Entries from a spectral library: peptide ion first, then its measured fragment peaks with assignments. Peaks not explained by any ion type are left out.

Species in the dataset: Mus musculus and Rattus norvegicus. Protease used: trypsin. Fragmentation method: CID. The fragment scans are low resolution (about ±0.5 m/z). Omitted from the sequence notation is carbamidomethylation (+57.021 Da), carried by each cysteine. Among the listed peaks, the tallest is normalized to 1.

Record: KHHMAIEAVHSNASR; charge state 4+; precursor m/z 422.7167
485.84   0.48 (y(9)^2)
520.76   1.00 (y(14)^3)
534.14   0.40 (y(5) or b(4))
542.44   0.66 (y(10)^2)
577.87   0.44 (y(11)^2 or b(10)^2)
Certainty: 99%